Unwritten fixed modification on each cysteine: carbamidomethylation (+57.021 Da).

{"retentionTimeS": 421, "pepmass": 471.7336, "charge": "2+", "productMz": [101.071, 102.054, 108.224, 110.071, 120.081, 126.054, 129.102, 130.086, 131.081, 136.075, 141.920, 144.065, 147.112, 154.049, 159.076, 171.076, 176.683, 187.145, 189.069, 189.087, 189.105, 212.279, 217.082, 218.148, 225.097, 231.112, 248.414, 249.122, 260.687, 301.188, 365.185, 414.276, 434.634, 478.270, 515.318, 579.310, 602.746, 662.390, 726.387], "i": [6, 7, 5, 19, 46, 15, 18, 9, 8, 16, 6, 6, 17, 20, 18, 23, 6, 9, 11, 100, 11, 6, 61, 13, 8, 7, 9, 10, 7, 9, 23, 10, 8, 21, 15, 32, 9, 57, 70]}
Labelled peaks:
y1+: 147.112
y2+: 218.148
y3+: 365.185
y4+: 478.270
y5+: 579.310
y6+: 726.387
b2+: 217.082
y1-H2O+: 129.102
y1-NH3+: 130.086
y3-CH4SO+: 301.188
y5-CH4SO+: 515.318
y6-CH4SO+: 662.390
a2+: 189.087
int. FT-H2O: 231.112
int. FT: 249.122
immonium E: 102.054
immonium F: 120.081
Possible sequences:
* SEFTLM[Oxidation]AK (confidence 99%)
Mods: oxidation on M6; Error: -0.2 ppm; Bonds covered: 6 of 7; Measured neutral mass: 941.453 Da; Order not shown by the fragments: S1-E2

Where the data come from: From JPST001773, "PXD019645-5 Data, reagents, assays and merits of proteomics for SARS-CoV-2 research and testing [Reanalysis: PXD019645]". Digested with trypsin. Instrument of acquisition: Orbitrap Fusion Lumos.